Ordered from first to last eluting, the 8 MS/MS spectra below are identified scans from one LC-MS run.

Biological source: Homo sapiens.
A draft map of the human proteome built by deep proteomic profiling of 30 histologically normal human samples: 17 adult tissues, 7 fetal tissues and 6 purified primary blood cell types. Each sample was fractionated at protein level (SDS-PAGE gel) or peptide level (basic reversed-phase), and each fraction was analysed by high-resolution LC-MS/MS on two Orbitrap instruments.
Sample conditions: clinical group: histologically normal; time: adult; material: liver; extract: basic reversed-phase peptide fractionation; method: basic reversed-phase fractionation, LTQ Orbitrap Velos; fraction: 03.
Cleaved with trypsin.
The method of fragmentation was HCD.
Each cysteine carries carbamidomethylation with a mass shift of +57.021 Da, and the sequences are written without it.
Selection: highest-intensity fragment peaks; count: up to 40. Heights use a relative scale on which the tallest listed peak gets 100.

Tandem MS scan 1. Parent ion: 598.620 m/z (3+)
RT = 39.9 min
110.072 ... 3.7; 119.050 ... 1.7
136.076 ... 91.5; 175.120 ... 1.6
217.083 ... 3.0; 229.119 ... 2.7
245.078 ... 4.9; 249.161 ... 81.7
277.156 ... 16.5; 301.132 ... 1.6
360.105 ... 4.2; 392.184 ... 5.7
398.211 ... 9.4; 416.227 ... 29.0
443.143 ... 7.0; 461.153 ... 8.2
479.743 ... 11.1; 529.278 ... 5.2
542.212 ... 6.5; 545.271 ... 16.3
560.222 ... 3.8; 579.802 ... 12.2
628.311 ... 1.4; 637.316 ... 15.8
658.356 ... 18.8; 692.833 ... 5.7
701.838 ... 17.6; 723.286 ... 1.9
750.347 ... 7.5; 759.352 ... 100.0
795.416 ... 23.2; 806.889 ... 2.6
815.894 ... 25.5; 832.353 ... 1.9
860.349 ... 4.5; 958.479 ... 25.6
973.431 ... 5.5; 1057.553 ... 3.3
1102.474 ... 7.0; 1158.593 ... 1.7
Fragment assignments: 175.120 y1, 416.227 y4, 545.271 y5, 658.356 y6, 795.416 y7, 398.211 y7 2+, 958.479 y8, 479.743 y8 2+, 1057.553 y9, 529.278 y9 2+, 1158.593 y10, 579.802 y10 2+, 637.316 y11 2+, 701.838 y12 2+, 759.352 y13 2+, 815.894 y14 2+, 277.156 b2, 392.184 b3, 628.311 y11-H2O 2+, 692.833 y12-H2O 2+, 750.347 y13-H2O 2+, 806.889 y14-H2O 2+, 249.161 a2, 217.083 DT internal, 229.119 LD internal, 245.078 DE internal, 301.132 YH internal, 360.105 DED internal, 461.153 DEDT internal, 110.072 Imm-H, 136.076 Imm-Y
Assignment: YLDEDTVYHLQ[Deamidated]PSGR, 0.99
Calculated monoisotopic mass: 1792.8268 Da
Bond coverage: 12 of 14
Order not shown by the fragments: P12-G14

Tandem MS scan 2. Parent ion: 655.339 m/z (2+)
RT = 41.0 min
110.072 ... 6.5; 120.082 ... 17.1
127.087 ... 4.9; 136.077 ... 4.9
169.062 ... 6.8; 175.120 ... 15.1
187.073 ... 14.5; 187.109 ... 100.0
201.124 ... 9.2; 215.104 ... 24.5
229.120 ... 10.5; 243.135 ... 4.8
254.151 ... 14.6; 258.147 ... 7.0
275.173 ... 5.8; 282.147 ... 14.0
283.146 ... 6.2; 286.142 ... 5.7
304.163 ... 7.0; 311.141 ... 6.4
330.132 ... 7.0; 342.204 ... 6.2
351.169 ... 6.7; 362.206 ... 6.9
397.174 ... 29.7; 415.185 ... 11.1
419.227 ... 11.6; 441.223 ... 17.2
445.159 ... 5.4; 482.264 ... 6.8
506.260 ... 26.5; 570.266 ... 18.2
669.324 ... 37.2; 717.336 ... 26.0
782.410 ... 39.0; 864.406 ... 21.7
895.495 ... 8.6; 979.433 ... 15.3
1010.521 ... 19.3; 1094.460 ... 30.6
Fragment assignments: 275.173 y2, 362.206 y3, 419.227 y4, 506.260 y5, 669.324 y6, 782.410 y7, 895.495 y8, 1010.521 y9, 187.073 b2, 415.185 b4, 258.147 y2-NH3, 169.062 b2-H2O, 282.147 b3-H2O, 397.174 b4-H2O, 286.142 GID internal, 342.204 IDI internal, 136.077 Imm-Y
Assignment: Q[Deamidated]GIDILYSGSQK, 0.99
Calculated monoisotopic mass: 1308.6561 Da
Bond coverage: 9 of 11
Order not shown by the fragments: Q1-G2, Q11-K12

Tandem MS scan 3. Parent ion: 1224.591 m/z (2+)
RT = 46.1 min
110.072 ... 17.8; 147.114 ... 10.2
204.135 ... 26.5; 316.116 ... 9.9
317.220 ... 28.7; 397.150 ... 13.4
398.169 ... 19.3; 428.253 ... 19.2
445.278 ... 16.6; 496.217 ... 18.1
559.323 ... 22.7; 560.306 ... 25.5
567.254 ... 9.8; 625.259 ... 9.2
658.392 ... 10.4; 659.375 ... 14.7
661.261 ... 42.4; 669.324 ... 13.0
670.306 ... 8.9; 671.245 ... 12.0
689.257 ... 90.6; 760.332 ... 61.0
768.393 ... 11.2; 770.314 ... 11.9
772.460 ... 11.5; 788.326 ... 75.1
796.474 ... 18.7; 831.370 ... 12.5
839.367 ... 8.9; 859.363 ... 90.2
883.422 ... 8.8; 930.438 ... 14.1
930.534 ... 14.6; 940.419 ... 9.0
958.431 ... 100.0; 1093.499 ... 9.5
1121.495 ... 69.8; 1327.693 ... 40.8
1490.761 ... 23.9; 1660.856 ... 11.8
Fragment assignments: 147.114 y1, 204.135 y2, 317.220 y3, 445.278 y4, 560.306 y5, 659.375 y6, 772.460 y7, 930.534 y9, 1327.693 y13, 1490.761 y14, 1660.856 y16, 689.257 b6, 788.326 b7, 859.363 b8, 958.431 b9, 1121.495 b10, 428.253 y4-NH3, 671.245 b6-H2O, 770.314 b7-H2O, 940.419 b9-H2O, 661.261 a6, 760.332 a7, 831.370 a8, 930.438 a9, 1093.499 a10, 397.150 SGDH internal, 398.169 PAND internal, 110.072 Imm-H
Assignment: YESGDHVAVYPANDSALVN[Deamidated]QLGK, 0.98
Calculated monoisotopic mass: 2447.1605 Da
Bond coverage: 13 of 22
Order not shown by the fragments: Y1-H6, P11-D14, S15-A16

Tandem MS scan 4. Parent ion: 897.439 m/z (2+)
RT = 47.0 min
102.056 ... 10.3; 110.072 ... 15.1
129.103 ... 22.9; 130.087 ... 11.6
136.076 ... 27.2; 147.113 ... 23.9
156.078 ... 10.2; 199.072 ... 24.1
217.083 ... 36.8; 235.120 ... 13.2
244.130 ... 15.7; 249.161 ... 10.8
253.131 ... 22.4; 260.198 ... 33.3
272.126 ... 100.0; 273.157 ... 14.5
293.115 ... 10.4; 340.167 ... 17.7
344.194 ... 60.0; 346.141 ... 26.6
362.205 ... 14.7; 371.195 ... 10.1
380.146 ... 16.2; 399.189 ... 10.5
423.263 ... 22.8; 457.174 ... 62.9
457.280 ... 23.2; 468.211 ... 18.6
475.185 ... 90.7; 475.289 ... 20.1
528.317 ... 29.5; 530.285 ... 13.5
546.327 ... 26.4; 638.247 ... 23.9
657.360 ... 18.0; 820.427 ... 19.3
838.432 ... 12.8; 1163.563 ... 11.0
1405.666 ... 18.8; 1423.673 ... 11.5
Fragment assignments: 147.113 y1, 362.205 y4, 475.289 y5, 546.327 y6, 838.432 y8, 1423.673 y13, 272.126 b3, 371.195 b4, 129.103 y1-H2O, 130.087 y1-NH3, 273.157 y3-H2O, 344.194 y4-H2O, 457.280 y5-H2O, 528.317 y6-H2O, 657.360 y7-H2O, 820.427 y8-H2O, 1163.563 y11-H2O, 1405.666 y13-H2O, 468.211 b5-NH3, 244.130 a3, 293.115 YQ[Deamidated] internal, 136.076 Imm-Y
Assignment: GDVVNQDDLYQ[Deamidated]ALASGK, 0.85
Calculated monoisotopic mass: 1792.8479 Da
Bond coverage: 7 of 16
Order not shown by the fragments: G1-V3, N5-L9, Y10-Q11, A14-G16

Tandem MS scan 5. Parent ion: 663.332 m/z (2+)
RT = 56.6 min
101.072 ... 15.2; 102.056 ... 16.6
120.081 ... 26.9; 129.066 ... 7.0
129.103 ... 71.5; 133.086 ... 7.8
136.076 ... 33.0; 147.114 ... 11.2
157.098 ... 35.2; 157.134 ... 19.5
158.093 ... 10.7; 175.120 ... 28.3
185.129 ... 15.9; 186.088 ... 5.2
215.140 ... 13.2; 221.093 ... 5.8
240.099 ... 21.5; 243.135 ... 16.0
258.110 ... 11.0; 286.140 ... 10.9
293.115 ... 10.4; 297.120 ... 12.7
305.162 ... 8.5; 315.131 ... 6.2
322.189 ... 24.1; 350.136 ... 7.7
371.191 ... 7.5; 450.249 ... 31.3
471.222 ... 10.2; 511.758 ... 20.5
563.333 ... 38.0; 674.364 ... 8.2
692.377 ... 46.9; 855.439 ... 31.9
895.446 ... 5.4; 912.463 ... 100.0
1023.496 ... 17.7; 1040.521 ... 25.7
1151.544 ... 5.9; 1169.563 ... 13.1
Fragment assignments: 175.120 y1, 322.189 y2, 450.249 y3, 563.333 y4, 692.377 y5, 855.439 y6, 912.463 y7, 1040.521 y8, 1169.563 y9, 157.098 b1, 286.140 b2, 471.222 b4, 1151.544 b9, 158.093 y1-NH3, 305.162 y2-NH3, 674.364 y5-H2O, 1023.496 y8-NH3, 511.758 y8-H2O 2+, 129.103 a1, 186.088 QG internal, 215.140 EL-CO internal, 221.093 GY internal, 240.099 EQ-H2O internal, 243.135 EL internal, 258.110 EQ internal, 293.115 YE internal, 297.120 EQG-H2O internal, 315.131 EQG internal, 350.136 GYE internal, 101.072 Imm-Q, 102.056 Imm-E, 120.081 Imm-F, 136.076 Imm-Y
Assignment: [Carbamyl]-LEQGYELQFR, 0.99
Calculated monoisotopic mass: 1324.6412 Da
Bond coverage: 9 of 9
Order not shown by the fragments: none

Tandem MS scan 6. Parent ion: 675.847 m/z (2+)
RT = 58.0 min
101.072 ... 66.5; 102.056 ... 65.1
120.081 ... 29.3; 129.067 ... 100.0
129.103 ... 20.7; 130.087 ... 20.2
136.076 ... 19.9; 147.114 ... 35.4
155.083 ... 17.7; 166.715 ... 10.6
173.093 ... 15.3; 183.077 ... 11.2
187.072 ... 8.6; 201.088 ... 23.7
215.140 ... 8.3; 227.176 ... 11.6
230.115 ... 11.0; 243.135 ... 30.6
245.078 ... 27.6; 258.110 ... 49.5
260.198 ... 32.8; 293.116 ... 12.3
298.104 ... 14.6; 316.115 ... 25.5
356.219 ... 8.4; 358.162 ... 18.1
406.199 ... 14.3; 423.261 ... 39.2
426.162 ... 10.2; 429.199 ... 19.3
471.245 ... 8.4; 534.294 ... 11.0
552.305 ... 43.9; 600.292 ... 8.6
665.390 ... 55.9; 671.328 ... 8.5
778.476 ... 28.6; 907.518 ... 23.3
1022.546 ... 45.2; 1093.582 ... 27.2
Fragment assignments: 147.114 y1, 260.198 y2, 423.261 y3, 552.305 y4, 665.390 y5, 778.476 y6, 907.518 y7, 1022.546 y8, 1093.582 y9, 129.067 b2, 258.110 b3, 129.103 y1-H2O, 130.087 y1-NH3, 534.294 y4-H2O, 426.162 b5-H2O, 101.072 a2, 230.115 a3, 173.093 AE-CO internal, 183.077 AE-H2O internal, 187.072 AD internal, 201.088 AE internal, 215.140 Q[Deamidated]I-CO internal, 227.176 II internal, 243.135 Q[Deamidated]I internal, 245.078 DQ[Deamidated] internal, 293.116 EY internal, 298.104 EAD-H2O internal, 316.115 EAD internal, 356.219 Q[Deamidated]II internal, 358.162 DQ[Deamidated]I internal, 406.199 IEY internal, 429.199 ADQ[Deamidated]I internal, 471.245 DQ[Deamidated]II internal, 102.056 Imm-E, 136.076 Imm-Y
Assignment: GAEADQ[Deamidated]IIEYLK, 0.99
Calculated monoisotopic mass: 1349.6715 Da
Bond coverage: 10 of 11
Order not shown by the fragments: G1-A2

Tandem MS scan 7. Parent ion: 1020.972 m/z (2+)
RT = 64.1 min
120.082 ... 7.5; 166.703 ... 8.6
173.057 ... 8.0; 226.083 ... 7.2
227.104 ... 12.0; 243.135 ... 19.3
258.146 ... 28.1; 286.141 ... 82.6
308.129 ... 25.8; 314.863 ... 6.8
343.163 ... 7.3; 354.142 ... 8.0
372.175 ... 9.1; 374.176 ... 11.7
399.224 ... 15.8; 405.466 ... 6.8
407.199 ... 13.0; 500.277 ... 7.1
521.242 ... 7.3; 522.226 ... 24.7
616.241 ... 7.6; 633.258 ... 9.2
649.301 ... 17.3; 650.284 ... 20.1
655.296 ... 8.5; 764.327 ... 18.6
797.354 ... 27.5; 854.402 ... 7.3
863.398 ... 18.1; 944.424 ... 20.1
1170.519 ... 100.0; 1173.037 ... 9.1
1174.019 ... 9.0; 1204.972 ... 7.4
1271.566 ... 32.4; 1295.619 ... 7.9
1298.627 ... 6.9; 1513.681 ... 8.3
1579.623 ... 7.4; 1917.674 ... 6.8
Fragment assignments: 521.242 y4, 650.284 y5, 797.354 y6, 944.424 y7, 1170.519 y9, 1271.566 y10, 1513.681 y12, 173.057 b2, 286.141 b3, 399.224 b4, 633.258 y5-NH3, 258.146 a3, 227.104 PE internal, 243.135 LE internal, 374.176 PEF internal, 120.082 Imm-F
Assignment: DGLLENQTPEFFQ[Deamidated]DVCK, 0.99
Calculated monoisotopic mass: 2039.9146 Da
Bond coverage: 10 of 16
Order not shown by the fragments: D1-G2, N6-Q7, P9-E10, D14-K17

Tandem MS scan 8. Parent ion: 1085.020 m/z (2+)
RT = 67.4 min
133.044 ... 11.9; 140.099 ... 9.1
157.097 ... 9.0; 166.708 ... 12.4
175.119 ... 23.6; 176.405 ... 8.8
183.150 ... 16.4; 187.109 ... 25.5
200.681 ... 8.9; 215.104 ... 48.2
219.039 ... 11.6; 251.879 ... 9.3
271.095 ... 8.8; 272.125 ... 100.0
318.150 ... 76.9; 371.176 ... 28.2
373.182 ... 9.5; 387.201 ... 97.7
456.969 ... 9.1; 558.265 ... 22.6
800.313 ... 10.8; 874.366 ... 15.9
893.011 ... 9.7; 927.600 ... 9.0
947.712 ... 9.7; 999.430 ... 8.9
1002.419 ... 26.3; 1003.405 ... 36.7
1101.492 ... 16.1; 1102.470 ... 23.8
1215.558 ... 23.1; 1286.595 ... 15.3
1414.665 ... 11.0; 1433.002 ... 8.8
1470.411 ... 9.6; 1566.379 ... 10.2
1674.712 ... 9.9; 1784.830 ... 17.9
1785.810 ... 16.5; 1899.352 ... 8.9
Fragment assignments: 175.119 y1, 387.201 y3, 874.366 y8, 1003.405 y9, 1102.470 y10, 1215.558 y11, 1286.595 y12, 1414.665 y13, 1784.830 y16, 215.104 b2, 272.125 b3, 187.109 a2, 157.097 VG internal, 371.176 PLC internal, 133.044 Imm-C(cam)
Assignment: DVGLPLCQALVEAEDGN[Deamidated]PDR, 0.99
Calculated monoisotopic mass: 2168.0056 Da
Bond coverage: 11 of 19
Order not shown by the fragments: D1-V2, P5-C7, A13-N17, P18-D19